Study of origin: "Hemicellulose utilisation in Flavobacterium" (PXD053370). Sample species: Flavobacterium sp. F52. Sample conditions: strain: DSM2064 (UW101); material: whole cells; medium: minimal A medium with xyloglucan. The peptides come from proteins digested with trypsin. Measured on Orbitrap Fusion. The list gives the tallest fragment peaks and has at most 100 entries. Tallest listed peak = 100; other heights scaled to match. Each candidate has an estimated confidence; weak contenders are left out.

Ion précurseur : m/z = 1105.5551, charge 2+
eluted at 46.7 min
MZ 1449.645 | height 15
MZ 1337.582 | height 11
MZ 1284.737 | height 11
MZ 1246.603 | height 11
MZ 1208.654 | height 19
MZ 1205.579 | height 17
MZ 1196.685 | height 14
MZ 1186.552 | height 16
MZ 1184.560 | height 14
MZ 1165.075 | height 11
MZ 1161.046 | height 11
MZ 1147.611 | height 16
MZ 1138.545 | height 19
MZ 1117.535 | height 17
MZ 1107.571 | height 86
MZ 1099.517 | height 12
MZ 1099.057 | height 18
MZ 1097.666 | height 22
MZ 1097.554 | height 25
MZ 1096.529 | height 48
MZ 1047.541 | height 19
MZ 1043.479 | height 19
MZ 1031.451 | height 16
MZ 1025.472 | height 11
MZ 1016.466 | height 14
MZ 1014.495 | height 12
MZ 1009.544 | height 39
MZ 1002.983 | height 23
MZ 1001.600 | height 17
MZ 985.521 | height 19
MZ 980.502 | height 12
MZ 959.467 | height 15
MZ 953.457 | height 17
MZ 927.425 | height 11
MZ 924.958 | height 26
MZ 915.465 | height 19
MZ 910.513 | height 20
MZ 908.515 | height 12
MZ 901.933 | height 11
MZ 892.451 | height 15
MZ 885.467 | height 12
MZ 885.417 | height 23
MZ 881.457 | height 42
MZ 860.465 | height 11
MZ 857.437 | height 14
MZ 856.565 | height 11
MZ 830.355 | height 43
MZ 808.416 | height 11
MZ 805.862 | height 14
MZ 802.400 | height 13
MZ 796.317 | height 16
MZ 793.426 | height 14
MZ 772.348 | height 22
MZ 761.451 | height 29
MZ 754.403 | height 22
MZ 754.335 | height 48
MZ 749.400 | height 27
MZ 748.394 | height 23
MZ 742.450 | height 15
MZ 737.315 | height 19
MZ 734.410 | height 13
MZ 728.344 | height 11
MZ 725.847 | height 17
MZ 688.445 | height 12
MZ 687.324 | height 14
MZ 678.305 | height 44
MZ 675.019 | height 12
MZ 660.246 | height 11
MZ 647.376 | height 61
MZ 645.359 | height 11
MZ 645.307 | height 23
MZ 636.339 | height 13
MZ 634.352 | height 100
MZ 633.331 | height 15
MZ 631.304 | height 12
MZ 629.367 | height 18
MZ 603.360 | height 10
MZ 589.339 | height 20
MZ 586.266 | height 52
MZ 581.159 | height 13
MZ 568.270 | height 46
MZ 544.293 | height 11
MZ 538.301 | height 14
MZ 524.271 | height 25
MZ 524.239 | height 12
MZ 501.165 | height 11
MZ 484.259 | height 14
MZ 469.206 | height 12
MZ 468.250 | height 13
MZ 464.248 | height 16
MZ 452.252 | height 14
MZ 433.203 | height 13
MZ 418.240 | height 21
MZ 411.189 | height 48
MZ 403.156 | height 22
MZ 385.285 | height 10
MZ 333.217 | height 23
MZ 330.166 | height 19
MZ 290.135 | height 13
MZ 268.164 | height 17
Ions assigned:
y5	634.352
b5	586.266
b6-18	754.335
precursor-18^2+	1096.529
y6	748.394
b7	885.417
b6	772.348
a7	857.437
Top hit: [Delta:H(2)C(2)]-TELDTWIETSFLNPYNIK
How sure: tentative, 40%